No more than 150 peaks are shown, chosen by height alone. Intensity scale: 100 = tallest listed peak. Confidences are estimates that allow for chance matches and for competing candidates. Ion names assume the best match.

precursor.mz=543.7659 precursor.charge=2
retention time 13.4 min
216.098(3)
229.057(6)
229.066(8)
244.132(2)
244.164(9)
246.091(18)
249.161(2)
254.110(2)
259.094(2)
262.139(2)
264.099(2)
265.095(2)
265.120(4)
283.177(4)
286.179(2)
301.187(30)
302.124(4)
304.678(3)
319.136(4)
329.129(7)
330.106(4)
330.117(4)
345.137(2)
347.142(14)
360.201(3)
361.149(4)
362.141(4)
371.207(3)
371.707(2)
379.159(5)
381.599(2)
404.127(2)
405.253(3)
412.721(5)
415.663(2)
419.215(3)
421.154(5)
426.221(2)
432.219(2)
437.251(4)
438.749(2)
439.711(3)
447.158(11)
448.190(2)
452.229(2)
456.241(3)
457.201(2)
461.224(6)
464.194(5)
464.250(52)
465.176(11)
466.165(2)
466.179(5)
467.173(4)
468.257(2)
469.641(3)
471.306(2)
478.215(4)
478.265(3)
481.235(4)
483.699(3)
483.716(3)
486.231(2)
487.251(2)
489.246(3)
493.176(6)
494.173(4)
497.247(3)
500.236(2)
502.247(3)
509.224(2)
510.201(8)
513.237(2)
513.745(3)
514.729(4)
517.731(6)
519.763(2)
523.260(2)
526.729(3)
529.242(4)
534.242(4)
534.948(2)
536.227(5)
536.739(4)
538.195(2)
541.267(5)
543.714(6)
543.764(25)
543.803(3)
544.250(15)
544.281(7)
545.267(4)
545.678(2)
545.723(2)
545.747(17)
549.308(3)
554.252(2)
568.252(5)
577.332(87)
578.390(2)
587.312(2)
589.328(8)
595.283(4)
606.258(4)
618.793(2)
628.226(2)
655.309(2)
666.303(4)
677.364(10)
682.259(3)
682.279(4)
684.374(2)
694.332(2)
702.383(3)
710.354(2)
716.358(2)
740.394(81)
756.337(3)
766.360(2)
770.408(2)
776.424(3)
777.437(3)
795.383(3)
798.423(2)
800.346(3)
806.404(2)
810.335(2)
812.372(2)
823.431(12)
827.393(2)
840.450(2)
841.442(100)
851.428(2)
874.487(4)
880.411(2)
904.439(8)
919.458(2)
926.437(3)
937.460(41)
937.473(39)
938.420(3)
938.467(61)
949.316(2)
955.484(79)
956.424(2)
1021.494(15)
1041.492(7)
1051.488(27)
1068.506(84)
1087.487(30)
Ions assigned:
* 244.164 = y2
* 301.187 = y3
* 464.250 = y4
* 577.332 = y5
* 740.394 = y6
* 841.442 = y7
* 955.484 = y8
* 246.091 = b2
* 347.142 = b3
* 510.201 = b4
* 283.177 = y3-H2O
* 823.431 = y7-H2O
* 937.473 = y8-H2O
* 938.467 = y8-NH3
* 229.066 = b2-NH3
* 329.129 = b3-H2O
* 330.106 = b3-NH3
* 493.176 = b4-NH3
* 606.258 = b5-NH3
* 543.764 = precursor 2+
* 216.098 = int NT
* 361.149 = int NTY-H2O
* 379.159 = int NTY
* 541.267 = int TYIY
Candidate sequences:
* MNTYIYGPK (very high, 99%)
Modifications: none
Molecular formula: C50H75N11O14S
Intensity explained: 52%
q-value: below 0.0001
Source protein: Hyalurononglucosaminidase (Amuc_0052, B2ULA9)
Residues the ladder does not order: P8-K9

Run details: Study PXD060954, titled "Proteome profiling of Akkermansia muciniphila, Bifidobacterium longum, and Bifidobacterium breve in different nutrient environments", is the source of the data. Source organism: Akkermansia muciniphila ATCC BAA-835. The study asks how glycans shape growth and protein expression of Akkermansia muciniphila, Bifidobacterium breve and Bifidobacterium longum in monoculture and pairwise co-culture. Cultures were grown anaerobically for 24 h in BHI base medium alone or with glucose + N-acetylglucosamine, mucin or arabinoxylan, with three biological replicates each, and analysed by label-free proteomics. Sample conditions: strain: ATCC BAA-835; treatment: monoculture; medium: BHI base medium; material: cell pellet; time: 24 h. Digestion protease: trypsin. Tandem mass spectra were obtained on timsTOF Pro.